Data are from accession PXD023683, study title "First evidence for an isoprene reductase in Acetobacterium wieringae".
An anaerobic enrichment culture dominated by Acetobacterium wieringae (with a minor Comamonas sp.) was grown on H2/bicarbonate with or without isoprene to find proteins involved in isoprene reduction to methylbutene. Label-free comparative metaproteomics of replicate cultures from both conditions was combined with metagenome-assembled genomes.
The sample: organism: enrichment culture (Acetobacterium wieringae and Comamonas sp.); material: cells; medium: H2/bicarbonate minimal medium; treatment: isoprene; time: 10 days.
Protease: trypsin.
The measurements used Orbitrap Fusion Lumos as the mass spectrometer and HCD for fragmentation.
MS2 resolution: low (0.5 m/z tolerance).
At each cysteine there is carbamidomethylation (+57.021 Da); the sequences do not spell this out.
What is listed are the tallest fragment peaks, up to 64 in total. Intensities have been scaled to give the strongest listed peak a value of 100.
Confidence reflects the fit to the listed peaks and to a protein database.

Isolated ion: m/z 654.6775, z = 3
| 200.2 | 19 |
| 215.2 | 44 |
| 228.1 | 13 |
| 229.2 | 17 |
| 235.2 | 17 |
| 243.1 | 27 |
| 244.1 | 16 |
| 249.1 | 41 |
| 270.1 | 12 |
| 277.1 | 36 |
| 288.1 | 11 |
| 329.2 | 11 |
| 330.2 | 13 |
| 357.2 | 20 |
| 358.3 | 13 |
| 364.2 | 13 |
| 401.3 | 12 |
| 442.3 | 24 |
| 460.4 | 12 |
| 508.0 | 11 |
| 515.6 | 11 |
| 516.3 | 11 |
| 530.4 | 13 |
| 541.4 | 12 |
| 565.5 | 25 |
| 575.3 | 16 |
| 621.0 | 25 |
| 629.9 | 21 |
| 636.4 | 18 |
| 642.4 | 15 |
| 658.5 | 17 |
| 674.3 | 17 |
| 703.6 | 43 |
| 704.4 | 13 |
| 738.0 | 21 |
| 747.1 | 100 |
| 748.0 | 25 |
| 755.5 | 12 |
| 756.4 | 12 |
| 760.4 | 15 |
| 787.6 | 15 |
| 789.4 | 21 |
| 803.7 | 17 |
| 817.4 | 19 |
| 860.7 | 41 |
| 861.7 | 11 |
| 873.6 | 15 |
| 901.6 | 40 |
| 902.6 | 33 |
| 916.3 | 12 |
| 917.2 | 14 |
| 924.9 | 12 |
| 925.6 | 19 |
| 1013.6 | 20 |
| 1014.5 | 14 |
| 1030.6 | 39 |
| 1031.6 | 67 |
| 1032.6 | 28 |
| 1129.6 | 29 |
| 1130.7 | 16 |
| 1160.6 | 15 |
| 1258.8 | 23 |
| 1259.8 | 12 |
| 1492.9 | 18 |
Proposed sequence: LENISFEVENEKEILR
ID confidence: 99%
Other possibilities: none
Molecular formula: C86H140N22O30; Precursor error: +0.1 ppm; Matched intensity: 49%; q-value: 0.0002; Measured neutral mass: 1961.011 Da; Order taken from the database: L15-R16
Fragment matches: 215.2 -> a2 | 243.1 -> b2 | 288.1 -> y2 | 329.2 -> a3 | 357.2 -> b3 | 401.3 -> y3 | 442.3 -> a4 | 530.4 -> y4 | 565.5 -> y9(2+) | 621.0 -> y10-H2O(2+) | 629.9 -> y10(2+) | 658.5 -> y5 | 703.6 -> y11(2+) | 738.0 -> y12-H2O(2+) | 747.1 -> y12(2+) | 787.6 -> y6 | 803.7 -> y13(2+) | 860.7 -> y14(2+) | 901.6 -> y7 | 924.9 -> y15(2+) | 1030.6 -> y8 | 1129.6 -> y9 | 1130.7 -> y9 iso1 | 1258.8 -> y10 | 1259.8 -> y10 iso1 | 1492.9 -> y12